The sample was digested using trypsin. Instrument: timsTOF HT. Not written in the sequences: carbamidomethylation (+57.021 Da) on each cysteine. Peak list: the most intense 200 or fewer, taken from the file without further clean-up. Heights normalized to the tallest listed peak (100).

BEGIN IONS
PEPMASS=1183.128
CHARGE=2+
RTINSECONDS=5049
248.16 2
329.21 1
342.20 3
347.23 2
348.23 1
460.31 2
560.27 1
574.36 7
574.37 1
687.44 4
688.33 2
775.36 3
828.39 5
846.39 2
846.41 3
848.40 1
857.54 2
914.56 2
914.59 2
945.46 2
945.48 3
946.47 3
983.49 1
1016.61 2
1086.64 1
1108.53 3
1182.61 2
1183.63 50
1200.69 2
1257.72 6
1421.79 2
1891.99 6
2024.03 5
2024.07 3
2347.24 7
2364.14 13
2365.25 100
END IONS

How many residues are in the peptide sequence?
Its length is 25 residues.

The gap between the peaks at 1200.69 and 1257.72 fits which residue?
The step is 57.03; glycine (G) has residue mass 57.02 and matches it.

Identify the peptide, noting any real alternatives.
1. IEVMSGASAVYGGGATGGIINIVTK 99%

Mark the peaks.
precursor+ 2365.25; y5+ 574.36; y14+ 1257.72; b9-H2O+ 828.39; y22+ 2024.03; y6+ 687.44; b10+ 945.48; b9+ 846.41; b3+ 342.20; b8+ 775.36; b11+ 1108.53; y9+ 914.56; y2+ 248.16; y13+ 1200.69; y3+ 347.23; y8+ 857.54; b7+ 688.33; y4+ 460.31; y11+ 1086.64; b5+ 560.27; y3-H2O+ 329.21